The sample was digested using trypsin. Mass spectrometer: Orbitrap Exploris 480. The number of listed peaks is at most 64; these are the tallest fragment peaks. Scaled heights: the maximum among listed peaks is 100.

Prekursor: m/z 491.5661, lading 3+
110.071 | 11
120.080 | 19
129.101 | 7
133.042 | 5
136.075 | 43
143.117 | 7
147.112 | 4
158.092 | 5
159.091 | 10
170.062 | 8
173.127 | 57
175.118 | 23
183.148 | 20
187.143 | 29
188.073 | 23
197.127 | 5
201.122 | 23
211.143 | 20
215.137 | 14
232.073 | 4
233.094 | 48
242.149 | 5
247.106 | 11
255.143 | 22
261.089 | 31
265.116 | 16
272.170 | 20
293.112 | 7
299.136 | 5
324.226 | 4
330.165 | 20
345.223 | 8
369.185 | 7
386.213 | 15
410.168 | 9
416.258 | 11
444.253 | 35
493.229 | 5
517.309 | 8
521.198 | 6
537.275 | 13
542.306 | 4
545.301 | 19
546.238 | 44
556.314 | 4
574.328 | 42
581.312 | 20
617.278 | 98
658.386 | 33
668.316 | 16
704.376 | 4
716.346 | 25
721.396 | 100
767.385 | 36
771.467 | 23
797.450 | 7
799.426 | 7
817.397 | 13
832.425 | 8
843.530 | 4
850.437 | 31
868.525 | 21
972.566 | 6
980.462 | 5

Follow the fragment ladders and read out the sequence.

Precursor (3+) at m/z 491.5661: neutral mass 1471.676 Da.

Stepping through the y ions from the C-terminus, beginning from water plus a proton (19.018):
y1 175.118: +156.100 = R
y2 272.170: +97.052 = P
y3 386.213: +114.043 = N
y4 546.238: +160.025 = C(+57.02)
y5 617.278: +71.040 = A
y6 716.346: +99.068 = V
y7 817.397: +101.051 = T
y8 980.462: +163.065 = Y
Step from the final y ion to the whole peptide (MH+): 492.22 = residues not identified by this step

Reading from the N-terminal end, the b series starts at a proton (1.007):
b2 201.122: +200.115 = perhaps L/I + S, or T + V (order unknown)
b3 330.165: +129.043 = E
b4 493.229: +163.064 = Y

What the steps support is [200.115 Da]EYYTVAC[Carbamidomethyl]NPR; they leave the rest open.

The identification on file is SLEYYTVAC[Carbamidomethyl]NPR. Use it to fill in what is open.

200.115 = SL (calculated 200.116)
Its calculated mass is 1471.677 Da, and the precursor gives 1471.676.

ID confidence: 0.99
Peak annotations:
Imm-C(cam)	133.042
Imm-Y	136.075
y1-NH3	158.092
a2	173.127
y1	175.118
b2	201.122
y2-NH3	255.143
y2	272.170
b3	330.165
y3-NH3	369.185
y3	386.213
b4	493.229
y4	546.238
y5	617.278
y6	716.346
y7	817.397
y8	980.462